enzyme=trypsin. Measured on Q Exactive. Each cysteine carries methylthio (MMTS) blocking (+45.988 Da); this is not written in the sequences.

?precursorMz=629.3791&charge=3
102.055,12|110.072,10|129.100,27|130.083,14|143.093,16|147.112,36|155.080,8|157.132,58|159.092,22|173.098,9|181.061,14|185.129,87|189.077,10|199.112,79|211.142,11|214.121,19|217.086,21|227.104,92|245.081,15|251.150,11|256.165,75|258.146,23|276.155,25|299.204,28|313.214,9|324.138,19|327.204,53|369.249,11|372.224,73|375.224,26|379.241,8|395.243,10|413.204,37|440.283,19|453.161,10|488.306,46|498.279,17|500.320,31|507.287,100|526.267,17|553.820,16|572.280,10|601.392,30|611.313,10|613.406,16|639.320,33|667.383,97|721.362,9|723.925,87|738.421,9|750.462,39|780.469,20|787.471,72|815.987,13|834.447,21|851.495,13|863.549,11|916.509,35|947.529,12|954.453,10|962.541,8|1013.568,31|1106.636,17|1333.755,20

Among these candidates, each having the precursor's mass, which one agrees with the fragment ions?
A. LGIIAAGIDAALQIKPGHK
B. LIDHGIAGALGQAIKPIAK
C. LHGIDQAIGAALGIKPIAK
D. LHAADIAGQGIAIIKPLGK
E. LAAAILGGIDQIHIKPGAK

Chosen: E (LAAAILGGIDQIHIKPGAK). b and y ions that find a matching peak: 1 for A, 1 for B, 2 for C, 2 for D and 18 for E.

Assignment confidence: 0.99
Ion assignments: y13^2 at 667.38, b2 at 185.13, y14^2 at 723.93, b3 at 256.17, y4 at 372.22, a2 at 157.13, b4 at 327.20, y7 at 750.46, y1 at 147.11, y5 at 500.32, y3-NH3 at 258.15, y13 at 1333.76, y15^2 at 780.47, int(AAA) at 214.12, b5 at 440.28, y10 at 1106.64, y10^2 at 553.82, y6 at 613.41, y16^2 at 815.99, y17^2 at 851.50, y8 at 863.55, int(AAIL) at 369.25, int(IH) at 251.15, immonium H at 110.07, int(PG) at 155.08
Probable co-eluting peptide: EDPEWILVEK [z=2] - y2 at 276.16, y3 at 375.22, y4 at 488.31, y5 at 601.39, y6 at 787.47, y7 at 916.51, y8 at 1013.57